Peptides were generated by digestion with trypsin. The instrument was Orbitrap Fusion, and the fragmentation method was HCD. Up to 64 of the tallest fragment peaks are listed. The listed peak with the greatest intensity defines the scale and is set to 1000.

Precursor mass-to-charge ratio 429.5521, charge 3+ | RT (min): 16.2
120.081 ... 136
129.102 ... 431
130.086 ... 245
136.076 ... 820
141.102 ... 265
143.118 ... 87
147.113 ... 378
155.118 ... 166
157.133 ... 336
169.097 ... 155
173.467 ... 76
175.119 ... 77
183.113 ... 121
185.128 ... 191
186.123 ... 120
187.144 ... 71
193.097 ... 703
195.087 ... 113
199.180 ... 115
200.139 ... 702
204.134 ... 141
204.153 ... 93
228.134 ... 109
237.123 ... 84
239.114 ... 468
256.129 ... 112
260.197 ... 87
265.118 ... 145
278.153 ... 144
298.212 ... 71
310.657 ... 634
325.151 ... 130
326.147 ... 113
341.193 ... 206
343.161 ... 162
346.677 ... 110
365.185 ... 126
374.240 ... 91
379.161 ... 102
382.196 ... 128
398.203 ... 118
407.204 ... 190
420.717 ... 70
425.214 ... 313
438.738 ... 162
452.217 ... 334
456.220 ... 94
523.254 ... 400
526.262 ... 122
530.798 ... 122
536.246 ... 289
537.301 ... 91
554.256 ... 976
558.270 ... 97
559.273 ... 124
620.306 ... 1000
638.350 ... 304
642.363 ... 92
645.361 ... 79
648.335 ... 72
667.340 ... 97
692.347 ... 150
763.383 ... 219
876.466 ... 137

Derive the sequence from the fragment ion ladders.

The neutral mass is 1285.634 Da for the 3+ precursor at m/z 429.5521.

Take water plus a proton (19.018) as the start and read the y series from the C-terminus:
y1 147.113: +128.095 = K
y2 278.153: +131.040 = M
y3 365.185: +87.032 = S
y4 452.217: +87.032 = S
y5 523.254: +71.037 = A
y6 620.306: +97.052 = P
From the last y ion to the whole peptide (MH+): 666.34 = a gap, left open

b series, N-terminal end first, starting from the mass of a proton (1.007):
b2 239.114: +238.107 = a gap that fits H + T (order open)
b3 326.147: +87.033 = S
b4 425.214: +99.067 = V
b5 554.256: +129.042 = E
b6 667.340: +113.084 = L/I

The steps fix [238.107]SVELPASSMK, where a mass stands for residues that they leave open. I and L are not distinguished.

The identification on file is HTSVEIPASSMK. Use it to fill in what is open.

The gap of 238.107 is HT, calculated 238.107.
Peptide mass: 1285.634 Da (calculated).

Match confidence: very high
Peak assignments: 129.102 is y1-H2O, 130.086 is y1-NH3, 141.102 is int. PA-CO, 147.113 is y1, 169.097 is int. PA, 239.114 is b2, 256.129 is int. PAS, 278.153 is y2, 310.657 is y6++, 326.147 is b3, 343.161 is int. PASS, 365.185 is y3, 407.204 is b4-H2O, 425.214 is b4, 452.217 is y4, 523.254 is y5, 526.262 is a5, 536.246 is b5-H2O, 554.256 is b5, 620.306 is y6, 667.340 is b6
Likely interfering peptide: NIAIIAHVDHGK (3+, m/z 429.91): 204.134 is y2, 228.134 is b2, 341.193 is y3, 456.220 is y4, 692.347 is y6, 763.383 is y7, 876.466 is y8